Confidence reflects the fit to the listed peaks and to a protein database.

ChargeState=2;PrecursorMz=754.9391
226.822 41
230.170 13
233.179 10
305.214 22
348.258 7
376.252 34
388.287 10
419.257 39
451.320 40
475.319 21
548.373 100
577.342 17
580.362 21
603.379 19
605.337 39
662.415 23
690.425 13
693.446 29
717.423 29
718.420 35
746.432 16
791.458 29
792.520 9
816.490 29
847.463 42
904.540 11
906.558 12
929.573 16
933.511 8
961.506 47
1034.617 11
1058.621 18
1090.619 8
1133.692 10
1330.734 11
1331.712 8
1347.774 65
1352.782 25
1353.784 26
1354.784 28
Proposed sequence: [+304.2071]-NWIENPK[+304.2071] 0.99
Matched intensity: 49%; Bond coverage: 6 of 6; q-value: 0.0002; Source protein: Putative membrane protein (Bd0152, Q6MRD6)
Fragment assignments: 305.21 is whole tag, 419.26 is b1, 451.32 is y1, 548.37 is y2, 577.34 is a2, 605.34 is b2, 662.42 is y3, 690.43 is a3, 718.42 is b3, 746.43 is p-NH3^2, 791.46 is y4, 847.46 is b4, 904.54 is y5, 933.51 is a5, 961.51 is b5, 1090.62 is y6
Likely also present: [+304.2071]-AVQNVLEK[+304.2071], charge 2, m/z 754.97; its peaks: 475.32 is b2, 580.36 is y2, 603.38 is b3, 693.45 is y3, 717.42 is b4, 792.52 is y4, 816.49 is b5, 906.56 is y5, 929.57 is b6, 1034.62 is y6, 1058.62 is b7, 1133.69 is y7

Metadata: Sample organism: Bdellovibrio bacteriovorus HD100. Experimental condition: strain: HD100 and K-12 MG1655; material: cell pellet; genotype: wild type; medium: Ca/HEPES buffer. Peptides were produced with trypsin as the protease. The spectra were recorded on Orbitrap Fusion Lumos.